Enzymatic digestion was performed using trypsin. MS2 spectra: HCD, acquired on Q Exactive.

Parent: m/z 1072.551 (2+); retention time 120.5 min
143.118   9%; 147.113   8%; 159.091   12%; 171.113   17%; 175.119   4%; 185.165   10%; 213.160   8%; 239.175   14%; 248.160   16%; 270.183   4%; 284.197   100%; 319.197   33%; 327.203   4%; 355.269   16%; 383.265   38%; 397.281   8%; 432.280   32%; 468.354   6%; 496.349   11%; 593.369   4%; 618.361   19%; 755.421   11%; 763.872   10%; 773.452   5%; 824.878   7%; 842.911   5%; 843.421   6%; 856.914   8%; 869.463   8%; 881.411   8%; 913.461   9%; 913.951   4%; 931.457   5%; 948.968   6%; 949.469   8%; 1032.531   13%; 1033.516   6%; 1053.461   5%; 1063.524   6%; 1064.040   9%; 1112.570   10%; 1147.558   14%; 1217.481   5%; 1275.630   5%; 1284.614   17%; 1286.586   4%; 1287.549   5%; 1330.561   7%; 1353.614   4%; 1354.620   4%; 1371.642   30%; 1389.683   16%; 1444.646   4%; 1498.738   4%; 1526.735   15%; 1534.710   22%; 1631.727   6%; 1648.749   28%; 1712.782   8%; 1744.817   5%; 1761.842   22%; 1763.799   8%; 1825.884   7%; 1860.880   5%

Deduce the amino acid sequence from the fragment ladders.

At charge 2+, a precursor m/z of 1072.551 gives a neutral mass of 2143.087 Da.

y fragments, read from the C-terminus, starting with one water and one proton (19.018):
y1 147.113: +128.095 = K
y2 248.160: +101.047 = T
y3 319.197: +71.037 = A
y4 432.280: +113.083 = L/I
y5 618.361: +186.081 = W
y6 755.421: +137.060 = H
y7 869.463: +114.042 = N
y8 1032.531: +163.068 = Y
y9 1147.558: +115.027 = D
y10 1284.614: +137.056 = H
y11 1371.642: +87.028 = S
y12 1534.710: +163.068 = Y
y13 1648.749: +114.039 = N
y14 1761.842: +113.093 = L/I
What is left from the last y ion to MH+: 382.25 = an unread stretch

b series, N-terminal residue first, counted from a proton (1.007):
b2 171.113: +170.106 = a mass that would fit A + V, or G + L/I
b3 284.197: +113.084 = L/I
b4 383.265: +99.068 = V
b5 496.349: +113.084 = L/I
b7 773.452: +277.103 = a mass that would fit N + Y
b ion 1112.570: +339.118 = an unread stretch
b ion 1275.630: +163.060 = Y
b ion 1389.683: +114.053 = N
b ion 1526.735: +137.052 = H
b ion 1825.884: +299.149 = a mass that would fit L/I + W
Beyond the last b ion, up to the whole peptide (MH+, less water): 300.20 = an unread stretch

Result: {170.106}LVLNYSHDYNHWLATK, incomplete where a mass is shown. Leu and Ile weigh the same, so both are written L.

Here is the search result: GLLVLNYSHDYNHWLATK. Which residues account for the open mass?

GL accounts for the 170.106 gap (calc. 170.106).
Its calculated mass is 2143.085 Da, and the precursor gives 2143.087.

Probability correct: 99%
Ions assigned: 143.118 [a2], 147.113 [y1], 159.091 [immonium W], 171.113 [b2], 185.165 [LV-CO internal], 213.160 [LV internal], 248.160 [y2], 284.197 [b3], 319.197 [y3], 327.203 [VLN internal], 355.269 [a4], 383.265 [b4], 432.280 [y4], 468.354 [a5], 496.349 [b5], 593.369 [b6-NH3], 618.361 [y5], 755.421 [y6], 763.872 [b13(2+)], 773.452 [b7], 824.878 [y13(2+)], 856.914 [b14(2+)], 869.463 [y7], 881.411 [y14(2+)], 913.461 [b15(2+)], 948.968 [b16(2+)], 949.469 [b16(2+) iso1], 1032.531 [y8], 1064.040 [precursor-NH3(2+)], 1112.570 [b10], 1147.558 [y9], 1275.630 [b11], 1284.614 [y10], 1353.614 [y11-H2O], 1354.620 [y11-NH3], 1371.642 [y11], 1389.683 [b12], 1498.738 [a13], 1526.735 [b13], 1534.710 [y12], 1631.727 [y13-NH3], 1648.749 [y13], 1744.817 [y14-NH3], 1761.842 [y14], 1825.884 [b15], 1860.880 [y15]